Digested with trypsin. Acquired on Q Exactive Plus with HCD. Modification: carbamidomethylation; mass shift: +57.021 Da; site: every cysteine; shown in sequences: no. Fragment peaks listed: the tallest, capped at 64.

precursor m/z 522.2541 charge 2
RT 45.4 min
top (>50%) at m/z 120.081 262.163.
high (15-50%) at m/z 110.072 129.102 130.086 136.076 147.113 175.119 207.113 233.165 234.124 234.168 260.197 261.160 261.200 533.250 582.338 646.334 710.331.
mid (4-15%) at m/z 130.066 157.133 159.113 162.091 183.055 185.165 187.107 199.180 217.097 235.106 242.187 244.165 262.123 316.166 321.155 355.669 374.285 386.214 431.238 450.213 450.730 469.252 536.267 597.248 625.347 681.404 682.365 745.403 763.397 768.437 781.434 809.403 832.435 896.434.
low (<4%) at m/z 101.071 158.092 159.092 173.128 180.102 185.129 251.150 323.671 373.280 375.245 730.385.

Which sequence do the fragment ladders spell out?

The precursor is at m/z 522.2541, its charge is 2+, and its neutral mass is 1042.494 Da.

The y-ion series, read from the C-terminus, with a start of 19.018 (water plus a proton):
y1 175.119: +156.101 = R
y3 450.213: +275.094 = a gap (could be M(+15.99) + Q, in either order)
y4 597.248: +147.035 = M(+15.99)
y5 710.331: +113.083 = L/I
y6 809.403: +99.072 = V
y7 896.434: +87.031 = S
Last y ion to MH+: 147.07 = F

Combined: FSVLM[Oxidation][275.094]R. These steps give only the mass of each gap. I and L are not distinguished.

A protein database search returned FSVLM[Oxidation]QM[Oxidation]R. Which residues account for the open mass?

QM[Oxidation] accounts for the 275.094 gap (calc. 275.094).
Total: 1042.494 Da calculated, 1042.494 Da from the precursor.

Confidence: 99%
Fragment annotation:
101.071 → imm. Q
120.081 → imm. F
158.092 → y1-17
175.119 → y1
207.113 → a2
217.097 → b2-18
235.106 → b2
316.166 → b3-18
323.671 → y5-64^2
355.669 → y5^2
386.214 → y3-64
450.213 → y3
533.250 → y4-64
597.248 → y4
646.334 → y5-64
710.331 → y5
745.403 → y6-64
809.403 → y6
832.435 → y7-64
896.434 → y7